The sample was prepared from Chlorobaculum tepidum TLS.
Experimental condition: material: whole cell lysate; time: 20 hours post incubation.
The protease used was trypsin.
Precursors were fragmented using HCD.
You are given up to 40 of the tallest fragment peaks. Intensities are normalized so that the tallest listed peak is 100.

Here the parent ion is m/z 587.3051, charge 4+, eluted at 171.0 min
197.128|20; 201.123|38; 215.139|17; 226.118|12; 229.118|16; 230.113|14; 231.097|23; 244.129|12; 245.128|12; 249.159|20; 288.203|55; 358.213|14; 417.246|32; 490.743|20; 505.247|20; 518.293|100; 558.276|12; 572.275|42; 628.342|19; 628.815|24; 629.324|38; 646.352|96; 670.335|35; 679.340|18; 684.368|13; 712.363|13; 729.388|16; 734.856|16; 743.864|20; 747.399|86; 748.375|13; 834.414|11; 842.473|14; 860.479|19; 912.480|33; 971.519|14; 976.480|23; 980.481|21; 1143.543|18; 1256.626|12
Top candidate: NTKHELQEYLTELTQTELR 99%
PTMs: none
Explained intensity: 76%
Bonds covered: 10 of 18
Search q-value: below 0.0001
Source protein: Alpha-1,4-glucan:maltose-1-phosphate maltosyltransferase (glgE, Q8KAR6)
Location: 449-467
Organism: Chlorobaculum tepidum
Observed mass: 2345.191 Da
Order taken from the database: N1-E8, L18-R19
Labelled peaks: 197.128 (internal-LT-H2O), 215.139 (internal-LT), 230.113 (internal-TQ), 231.097 (internal-TE), 288.203 (y(2)), 417.246 (y(3)), 490.743 (b(8)(2+)), 518.293 (y(4)), 572.275 (b(9)(2+)), 628.342 (y(5)-H2O), 628.815 (b(10)(2+)), 629.324 (y(5)-NH3), 646.352 (y(5)), 670.335 (b(11)-H2O(2+)), 679.340 (b(11)(2+)), 729.388 (y(6)-H2O), 734.856 (b(12)-H2O(2+)), 743.864 (b(12)(2+)), 747.399 (y(6)), 834.414 (b(7)-NH3), 842.473 (y(7)-H2O), 860.479 (y(7)), 971.519 (y(8)-H2O), 980.481 (b(8)), 1143.543 (b(9)), 1256.626 (b(10))